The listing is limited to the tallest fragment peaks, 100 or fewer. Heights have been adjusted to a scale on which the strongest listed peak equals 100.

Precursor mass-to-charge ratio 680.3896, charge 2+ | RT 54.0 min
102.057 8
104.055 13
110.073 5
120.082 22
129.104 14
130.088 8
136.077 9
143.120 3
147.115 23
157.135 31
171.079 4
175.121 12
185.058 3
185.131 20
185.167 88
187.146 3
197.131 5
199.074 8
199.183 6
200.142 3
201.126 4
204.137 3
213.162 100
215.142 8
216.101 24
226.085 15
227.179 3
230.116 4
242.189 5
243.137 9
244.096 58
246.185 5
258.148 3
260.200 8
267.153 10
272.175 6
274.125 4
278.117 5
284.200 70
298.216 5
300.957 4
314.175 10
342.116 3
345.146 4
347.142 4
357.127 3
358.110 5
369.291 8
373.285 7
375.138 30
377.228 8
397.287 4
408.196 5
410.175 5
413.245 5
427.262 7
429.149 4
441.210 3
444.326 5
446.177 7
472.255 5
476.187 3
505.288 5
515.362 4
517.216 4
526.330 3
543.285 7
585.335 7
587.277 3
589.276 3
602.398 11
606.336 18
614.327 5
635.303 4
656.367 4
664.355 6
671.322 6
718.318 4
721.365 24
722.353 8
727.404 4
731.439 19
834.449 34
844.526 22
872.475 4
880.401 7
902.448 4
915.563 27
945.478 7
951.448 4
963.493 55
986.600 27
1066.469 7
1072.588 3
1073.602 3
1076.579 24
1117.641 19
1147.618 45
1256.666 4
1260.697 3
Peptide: VLAIEIDTQMVK 99%
Modified residues: none
Theoretical neutral mass: 1358.7479 Da
Mass error: +12.3 ppm
Backbone bonds with an ion: 11 of 11
Peak annotations: 102.057: Imm-E, 104.055: Imm-M, 129.104: y1-H2O+, 130.088: y1-NH3+, 147.115: y1+, 157.135: int(LA-CO), 185.131: int(LA), 185.167: a2+, 213.162: b2+, 215.142: int(IE-CO), 230.116: int(TQ), 243.137: int(IE), 246.185: y2+, 284.200: b3+, 298.216: int(LAI), 314.175: int(AIE), 345.146: int(DTQ), 369.291: a4+, 377.228: y3+, 397.287: b4+, 427.262: int(LAIE), 476.187: int(DTQM), 505.288: y4+, 526.330: b5+, 606.336: y5+, 721.365: y6+, 834.449: y7+, 945.478: y8-H2O+, 963.493: y8+, 1076.579: y9+, 1147.618: y10+, 1260.697: y11+

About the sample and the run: The sample: material: bacterial cells; medium: meat simulation medium; time: exponential growth phase. Proteins were cut into peptides with trypsin. Data were collected with HCD fragmentation on Q Exactive HF-X.